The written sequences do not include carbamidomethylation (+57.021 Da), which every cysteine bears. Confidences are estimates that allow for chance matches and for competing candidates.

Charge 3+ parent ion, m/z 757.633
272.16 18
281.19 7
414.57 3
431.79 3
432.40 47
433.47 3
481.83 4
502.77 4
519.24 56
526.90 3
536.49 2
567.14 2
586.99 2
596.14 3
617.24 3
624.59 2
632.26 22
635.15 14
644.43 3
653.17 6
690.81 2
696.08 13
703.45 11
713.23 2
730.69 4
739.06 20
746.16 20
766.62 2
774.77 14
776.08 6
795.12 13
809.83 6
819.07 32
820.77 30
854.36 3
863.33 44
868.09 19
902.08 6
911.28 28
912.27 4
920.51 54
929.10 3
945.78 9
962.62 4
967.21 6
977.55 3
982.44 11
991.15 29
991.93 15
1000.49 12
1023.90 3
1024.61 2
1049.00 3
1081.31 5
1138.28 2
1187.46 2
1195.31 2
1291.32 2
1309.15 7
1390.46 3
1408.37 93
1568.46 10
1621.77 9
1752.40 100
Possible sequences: {"QCSCVCN(deam)GGGGGNVCAISCPR": "95%"}
Molecular formula: C84H139N31O33S5
Monoisotopic mass: 2269.8755 Da
Share of listed intensity explained: 76%
Backbone bonds with an ion: 15 of 20
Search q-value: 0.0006
Protein: Spider silk-constituting element SpiCE-NMa2A4 (SpiCE-NMa2A4, A0A8X6UKR5)
Observed mass: 2269.877 Da
Stretches of unproven order: Q1-V5, N7-G8
Assigned peaks: {"272.16": "y2", "432.40": "y3 or y7 2+", "481.83": "y8 2+", "519.24": "y4", "617.24": "b5-H2O", "624.59": "y12 2+", "632.26": "y5", "635.15": "b5", "703.45": "y6", "739.06": "y15 2+", "795.12": "b6", "809.83": "y16-H2O 2+", "819.07": "y16 2+", "820.77": "b16 2+", "863.33": "y7", "868.09": "b17-H2O 2+ or y17 2+", "911.28": "b18-H2O 2+", "920.51": "b18 2+", "962.62": "y8", "967.21": "b8", "1000.49": "b19 2+", "1049.00": "b20 2+", "1081.31": "b10", "1138.28": "b11", "1195.31": "b12", "1291.32": "b13-H2O", "1390.46": "b14-H2O", "1408.37": "b14", "1568.46": "b15", "1752.40": "b17"}

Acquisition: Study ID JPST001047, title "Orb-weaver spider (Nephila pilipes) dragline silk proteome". The sample originates from Nephila pilipes. Sample details: material: dragline silk. The peptides come from proteins digested with trypsin. Instrument: LTQ Orbitrap. Fragments were measured at unit resolution, so match them within 0.5 m/z.